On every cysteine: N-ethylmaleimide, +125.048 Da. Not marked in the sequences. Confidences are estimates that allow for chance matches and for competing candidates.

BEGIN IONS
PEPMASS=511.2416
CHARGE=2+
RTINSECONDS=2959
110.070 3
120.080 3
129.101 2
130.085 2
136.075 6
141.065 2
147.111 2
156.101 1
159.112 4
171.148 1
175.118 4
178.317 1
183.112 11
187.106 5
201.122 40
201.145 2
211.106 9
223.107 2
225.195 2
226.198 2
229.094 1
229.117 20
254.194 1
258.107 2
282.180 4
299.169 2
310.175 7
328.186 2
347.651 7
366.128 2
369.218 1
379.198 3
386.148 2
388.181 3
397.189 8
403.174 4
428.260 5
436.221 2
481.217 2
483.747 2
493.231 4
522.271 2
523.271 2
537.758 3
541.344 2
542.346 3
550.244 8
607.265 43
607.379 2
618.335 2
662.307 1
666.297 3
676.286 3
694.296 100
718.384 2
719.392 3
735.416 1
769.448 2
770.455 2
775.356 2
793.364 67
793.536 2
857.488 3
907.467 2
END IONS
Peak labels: 175.118 [y1], 403.174 [y2], 550.244 [y3], 607.265 [y4], 694.296 [y5], 347.651 [y5++], 793.364 [y6], 397.189 [y6++], 229.117 [b2], 328.186 [b3], 386.148 [y2-NH3], 676.286 [y5-H2O], 775.356 [y6-H2O], 388.181 [y6-H2O++], 211.106 [b2-H2O], 310.175 [b3-H2O], 201.122 [a2], 159.112 [int VS-CO], 187.106 [int VS], 120.080 [imm(F)]
Call: EVVSGFCR (99%)
Modified residues: only the fixed ones
Monoisotopic mass: 1020.4699 Da
Mass error: -1.2 ppm
Bond coverage: 6 of 7
Stretches of unproven order: E1-V2

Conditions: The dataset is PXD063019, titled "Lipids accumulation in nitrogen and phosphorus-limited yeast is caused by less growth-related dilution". The study's record names Yarrowia lipolytica and Rhodotorula toruloides. Experimental condition: strain: IFO0880; material: cells; method: label-free data-dependent acquisition, Orbitrap Fusion Lumos. Digestion protease: trypsin. Peptides were fragmented with HCD.